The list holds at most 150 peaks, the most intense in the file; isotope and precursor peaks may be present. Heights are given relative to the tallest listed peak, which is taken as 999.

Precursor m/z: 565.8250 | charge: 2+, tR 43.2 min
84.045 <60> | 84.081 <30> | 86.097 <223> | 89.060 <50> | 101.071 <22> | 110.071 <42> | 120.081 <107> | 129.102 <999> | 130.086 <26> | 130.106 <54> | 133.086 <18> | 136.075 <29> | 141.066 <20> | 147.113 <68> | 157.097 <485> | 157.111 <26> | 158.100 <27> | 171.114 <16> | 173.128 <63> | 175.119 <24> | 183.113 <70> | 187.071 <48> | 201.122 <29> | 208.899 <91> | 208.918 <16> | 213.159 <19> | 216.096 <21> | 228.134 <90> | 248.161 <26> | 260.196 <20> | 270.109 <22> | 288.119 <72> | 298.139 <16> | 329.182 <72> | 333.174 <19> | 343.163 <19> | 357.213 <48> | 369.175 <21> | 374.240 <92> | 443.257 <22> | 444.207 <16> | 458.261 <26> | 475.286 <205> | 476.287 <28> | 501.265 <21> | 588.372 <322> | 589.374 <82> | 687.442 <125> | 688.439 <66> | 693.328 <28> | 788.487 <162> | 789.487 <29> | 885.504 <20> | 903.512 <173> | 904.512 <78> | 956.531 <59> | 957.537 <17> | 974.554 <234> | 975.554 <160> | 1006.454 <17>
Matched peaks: 147.113 [y1]; 260.196 [y2]; 374.240 [y3]; 475.286 [y4]; 588.372 [y5]; 687.442 [y6]; 788.487 [y7]; 903.512 [y8]; 974.554 [y9]; 157.097 [b2]; 228.134 [b3]; 343.163 [b4]; 444.207 [b5]; 130.086 [y1-NH3]; 357.213 [y3-NH3]; 458.261 [y4-NH3]; 885.504 [y8-H2O]; 443.257 [y8-H2O++]; 956.531 [y9-H2O]; 129.102 [a2]; 171.114 [int VA]; 173.128 [int TV-CO]; 183.113 [int TV-H2O]; 187.071 [int AD]; 201.122 [int TV]; 213.159 [int VL]; 216.096 [int TN]; 270.109 [int ADT-H2O]; 288.119 [int ADT]; 329.182 [int LTN]; 84.081 [imm. K-NH3]; 86.097 [imm. L/I]; 130.106 [a2 isotope]; 158.100 [b2 isotope]; 476.287 [y4 isotope]; 589.374 [y5 isotope]; 789.487 [y7 isotope]; 904.512 [y8 isotope]; 957.537 [y9-H2O isotope]; 975.554 [y9 isotope]
Top hit: GVADTVLTNLK (prob. 99%)
Error: +1.0 ppm
Cleavages seen: 9 of 10
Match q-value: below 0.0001
Taxon: Amycolatopsis mediterranei

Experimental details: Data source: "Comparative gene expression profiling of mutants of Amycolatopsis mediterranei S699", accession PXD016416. Biological source: Amycolatopsis mediterranei S699. Digest: trypsin. Mass spectrometer: Q Exactive.